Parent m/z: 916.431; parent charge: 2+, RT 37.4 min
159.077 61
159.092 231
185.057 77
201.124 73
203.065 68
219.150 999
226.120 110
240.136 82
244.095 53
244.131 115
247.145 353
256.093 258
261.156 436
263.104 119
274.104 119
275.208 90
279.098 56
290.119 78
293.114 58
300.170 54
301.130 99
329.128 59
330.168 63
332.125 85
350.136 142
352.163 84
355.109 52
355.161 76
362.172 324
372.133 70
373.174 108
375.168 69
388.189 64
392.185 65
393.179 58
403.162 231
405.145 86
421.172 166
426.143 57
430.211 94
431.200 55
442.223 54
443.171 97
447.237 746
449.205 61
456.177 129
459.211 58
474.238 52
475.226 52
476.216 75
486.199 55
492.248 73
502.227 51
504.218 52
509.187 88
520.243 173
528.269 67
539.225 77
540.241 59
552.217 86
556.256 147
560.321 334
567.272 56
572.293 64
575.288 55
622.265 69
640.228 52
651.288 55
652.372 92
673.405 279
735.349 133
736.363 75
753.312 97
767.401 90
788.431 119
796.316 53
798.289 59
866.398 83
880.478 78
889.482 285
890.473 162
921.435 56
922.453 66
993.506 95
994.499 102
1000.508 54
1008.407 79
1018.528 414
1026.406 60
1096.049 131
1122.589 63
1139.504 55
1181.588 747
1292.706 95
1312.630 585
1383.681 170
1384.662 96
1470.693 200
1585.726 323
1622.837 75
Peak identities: y2 +NK 261.156, y3 +W 447.237, y4 +L 560.321, y5 +L 673.405, y6 +D 788.431, y7 +T 889.482, y8 +E 1018.528, y9 +Y 1181.588, y10 +M 1312.630, y12 +SA 1470.693, y13 +D 1585.726, b2 +VF 247.145, b3 +D 362.172, b4 +S 449.205, b5 +A 520.243, b6 +M 651.288, y2-NH3 244.131, y3-NH3 430.211, y8-H2O 1000.508, b5-H2O 502.227, a2 219.150, a5 492.248, SA internal 159.077, DS-H2O internal 185.057, DS internal 203.065, DSA-H2O internal 256.093, FD internal 263.104, DSA internal 274.104, SAM internal 290.119, YE internal 293.114, LW internal 300.170, WN internal 301.130, TDL internal 330.168, FDS-H2O internal 332.125, FDS internal 350.136, DSAM internal 405.145, FDSA internal 421.172, ETDL internal 459.211, YETD internal 509.187, Imm-W 159.092
Peptide call: VFDSAMYETDLLWNK - firm, 99%
Modifications: none
Formula: C84H122N18O26S
Calculated monoisotopic mass: 1830.8498 Da
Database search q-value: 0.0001
Observed mass: 1830.847 Da
Further peaks fit a co-eluting peptide: NPC(cam)AIPQDDLSNEGIEIIDYVDKK, 3+, precursor 916.12. Ions: y2 275.208, b3 372.133, b4 443.171, b5 556.256, y5 652.372, y6 767.401, y7 880.478, y11 1292.706, y14 1622.837

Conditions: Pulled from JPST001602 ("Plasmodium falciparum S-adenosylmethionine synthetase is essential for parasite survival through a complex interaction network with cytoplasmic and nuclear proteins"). Sample conditions: organism: Plasmodium falciparum; strain: NF54; extract: streptavidin pull-down of biotinylated proteins; method: nanoLC-MS/MS Orbitrap Exploris 480 DDA positive mode. Proteolysis was carried out with trypsin. Fragmentation | HCD.